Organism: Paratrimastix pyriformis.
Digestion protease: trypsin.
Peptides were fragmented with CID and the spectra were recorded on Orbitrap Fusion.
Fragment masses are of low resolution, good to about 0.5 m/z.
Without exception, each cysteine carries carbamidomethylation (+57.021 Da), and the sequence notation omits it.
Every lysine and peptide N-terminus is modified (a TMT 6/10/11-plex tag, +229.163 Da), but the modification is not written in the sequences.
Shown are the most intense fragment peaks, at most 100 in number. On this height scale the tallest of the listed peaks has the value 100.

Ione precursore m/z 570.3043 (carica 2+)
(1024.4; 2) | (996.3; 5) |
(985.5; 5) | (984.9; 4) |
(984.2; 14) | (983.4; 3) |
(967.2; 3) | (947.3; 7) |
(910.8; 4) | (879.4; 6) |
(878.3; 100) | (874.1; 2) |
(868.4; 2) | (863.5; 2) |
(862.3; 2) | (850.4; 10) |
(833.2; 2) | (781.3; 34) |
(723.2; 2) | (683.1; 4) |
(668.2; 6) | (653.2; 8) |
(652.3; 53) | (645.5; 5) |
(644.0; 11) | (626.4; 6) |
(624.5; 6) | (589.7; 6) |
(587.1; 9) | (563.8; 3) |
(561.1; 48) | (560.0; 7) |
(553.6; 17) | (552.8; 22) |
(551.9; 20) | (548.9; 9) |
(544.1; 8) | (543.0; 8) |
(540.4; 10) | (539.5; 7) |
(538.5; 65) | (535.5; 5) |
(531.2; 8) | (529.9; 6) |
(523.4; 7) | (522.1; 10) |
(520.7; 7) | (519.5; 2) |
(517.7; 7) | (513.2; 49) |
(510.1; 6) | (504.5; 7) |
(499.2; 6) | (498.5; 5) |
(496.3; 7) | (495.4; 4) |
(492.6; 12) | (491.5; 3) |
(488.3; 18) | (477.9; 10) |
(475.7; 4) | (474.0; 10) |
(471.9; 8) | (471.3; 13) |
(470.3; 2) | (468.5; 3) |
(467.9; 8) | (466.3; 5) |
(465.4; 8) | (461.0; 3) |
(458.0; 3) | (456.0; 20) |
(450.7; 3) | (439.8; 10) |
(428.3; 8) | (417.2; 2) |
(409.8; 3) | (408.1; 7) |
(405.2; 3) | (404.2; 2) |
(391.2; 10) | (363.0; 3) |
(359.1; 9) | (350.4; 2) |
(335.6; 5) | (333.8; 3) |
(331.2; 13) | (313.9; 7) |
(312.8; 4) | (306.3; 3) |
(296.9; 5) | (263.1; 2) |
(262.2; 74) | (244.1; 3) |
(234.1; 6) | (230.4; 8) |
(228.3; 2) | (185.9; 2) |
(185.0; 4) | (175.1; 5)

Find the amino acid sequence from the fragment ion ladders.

The precursor m/z of 570.3043 at charge 2+ translates to a neutral mass of 1138.594 Da.

y series | from C-terminus | start H2O + H+ (19.018):
y1 175.1: +156.1 = R
y2 262.2: +87.1 = S
y3 391.2: +129.0 = E
y4 488.3: +97.1 = P
y5 587.1: +98.8 = V
y7 781.3: +194.2 = possibly G + H, or P + P (order not shown)
Last y ion to MH+: 358.3 = E with the terminal +229.16

From a start of one proton (1.007), the b ions read from the N-terminal end:
b1 359.1: +358.1 = E with the terminal +229.16
b2 496.3: +137.2 = H
b 652.3: +156.0 = possibly R, or G + V (order not shown)
b 878.3: +226.0 = possibly E + P, or L/I + L/I (order not shown)
What remains between the final b ion and the whole peptide (MH+, less water)? 243.3 = possibly D + Q, or E + N, or G + W, or R + S (order not shown)

Across the two ladders, b 496.3 to the complement of y 587.1: 57.2 = G

Answer: the peptide is EHGVPESR, with calculated mass 1138.593 Da.

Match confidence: 99%
Peak labels: 175.1 (y1); 262.2 (y2); 391.2 (y3); 488.3 (y4); 587.1 (y5); 781.3 (y7); 359.1 (b1); 496.3 (b2); 652.3 (b4); 878.3 (b6); 439.8 (b6^2); 244.1 (y2-H2O); 471.3 (y4-NH3); 331.2 (a1); 850.4 (a6); 561.1 (prec-H2O^2); 653.2 (b4 13C); 879.4 (b6 13C)